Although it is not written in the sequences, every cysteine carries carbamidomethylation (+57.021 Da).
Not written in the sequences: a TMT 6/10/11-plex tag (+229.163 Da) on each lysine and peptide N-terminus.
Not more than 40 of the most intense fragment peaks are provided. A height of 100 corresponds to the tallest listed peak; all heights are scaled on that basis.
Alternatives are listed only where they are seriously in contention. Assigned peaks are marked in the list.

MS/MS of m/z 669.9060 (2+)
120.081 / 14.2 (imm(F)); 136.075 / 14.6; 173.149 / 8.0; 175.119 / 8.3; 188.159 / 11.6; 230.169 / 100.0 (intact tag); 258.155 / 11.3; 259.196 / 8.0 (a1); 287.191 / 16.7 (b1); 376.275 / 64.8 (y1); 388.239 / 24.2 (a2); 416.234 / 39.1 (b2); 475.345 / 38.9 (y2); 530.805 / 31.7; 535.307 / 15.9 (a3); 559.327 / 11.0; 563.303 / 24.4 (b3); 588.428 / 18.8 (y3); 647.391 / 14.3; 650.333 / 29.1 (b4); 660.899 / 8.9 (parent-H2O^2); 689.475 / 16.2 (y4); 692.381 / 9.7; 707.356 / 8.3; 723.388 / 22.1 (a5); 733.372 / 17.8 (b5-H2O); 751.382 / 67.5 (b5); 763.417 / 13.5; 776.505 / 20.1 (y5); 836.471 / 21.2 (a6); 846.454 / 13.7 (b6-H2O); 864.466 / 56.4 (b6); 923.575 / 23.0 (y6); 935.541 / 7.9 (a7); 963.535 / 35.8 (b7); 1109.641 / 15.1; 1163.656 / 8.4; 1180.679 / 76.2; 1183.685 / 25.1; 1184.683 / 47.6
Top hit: GEFSTIVK
Estimated probability: 99%
Mods: only the fixed ones; Elemental formula: C56[13C]8H105N11[15N]2O17; Calculated monoisotopic mass: 1337.7960 Da; Mass error: +1.0 ppm; Explained intensity: 69%; Bond coverage: 7 of 7; Source protein: Protein Obscurin (Obsc, A8DYP0); Observed mass: 1337.797 Da

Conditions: This sample is of Drosophila melanogaster origin. Experimental condition: material: embryos; time: 18-24 h after egg laying; extract: anti-HA immunoprecipitation; mixed conditions: BRWD3-HA IP and Oregon-R control IP, 3 replicates each. Proteins were cut into peptides with trypsin. MS2 spectra: HCD, acquired on Orbitrap Fusion.